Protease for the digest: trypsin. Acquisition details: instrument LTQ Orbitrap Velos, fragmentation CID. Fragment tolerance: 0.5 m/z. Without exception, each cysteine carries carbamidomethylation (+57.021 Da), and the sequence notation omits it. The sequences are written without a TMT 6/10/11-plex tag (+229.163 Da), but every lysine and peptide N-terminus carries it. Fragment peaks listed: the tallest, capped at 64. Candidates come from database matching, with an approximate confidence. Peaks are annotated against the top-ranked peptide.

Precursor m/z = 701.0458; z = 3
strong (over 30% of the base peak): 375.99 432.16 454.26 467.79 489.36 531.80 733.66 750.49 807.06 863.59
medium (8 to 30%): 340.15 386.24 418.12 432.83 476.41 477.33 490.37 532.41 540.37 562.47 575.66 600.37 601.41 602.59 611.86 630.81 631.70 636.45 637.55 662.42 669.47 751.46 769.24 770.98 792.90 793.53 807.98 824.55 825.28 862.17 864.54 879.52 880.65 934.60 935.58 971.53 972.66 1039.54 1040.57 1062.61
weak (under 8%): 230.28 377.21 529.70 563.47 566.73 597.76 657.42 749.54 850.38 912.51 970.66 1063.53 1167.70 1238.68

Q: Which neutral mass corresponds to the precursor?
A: Applying (m/z − 1.00728) × 3 yields 2100.116 Da.

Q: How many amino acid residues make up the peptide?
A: 14 residues in total.

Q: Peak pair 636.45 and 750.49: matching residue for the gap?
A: They sit 114.04 apart, and that matches asparagine (N) (residue mass 114.04).

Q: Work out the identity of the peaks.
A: 340.15 -> b4++, 375.99 -> b5++ or y4++, 432.16 -> b6++, 454.26 -> b2, 467.79 -> b7++, 489.36 -> y2, 490.37 -> y2 M+1, 531.80 -> b8++, 611.86 -> b9++, 636.45 -> y3, 637.55 -> y3 M+1, 662.42 -> b4-NH3, 733.66 -> b11++, 750.49 -> y4, 751.46 -> y4 M+1, 807.06 -> b12++, 824.55 -> y12++, 863.59 -> b13++ or b6, 879.52 -> y5, 880.65 -> y5 M+1, 934.60 -> b7, 935.58 -> b7 M+1, 1039.54 -> y6, 1040.57 -> y6 M+1, 1062.61 -> b8, 1063.53 -> b8 M+1, 1167.70 -> y7, 1238.68 -> y8

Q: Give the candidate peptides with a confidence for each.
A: SHPQALAQCENFLK [0.99]

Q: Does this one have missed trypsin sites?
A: Zero.

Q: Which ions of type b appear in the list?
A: b2, b4, b6, b7, b8, b9, b11 and b12.

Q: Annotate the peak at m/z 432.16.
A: m/z 432.16: b6++, the first 6 residues (SHPQAL), charge 2+.

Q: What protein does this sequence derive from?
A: Prephenate dehydratase (PCAL00307_LOCUS19070, A0A7S4A4R5), residues 158 to 171.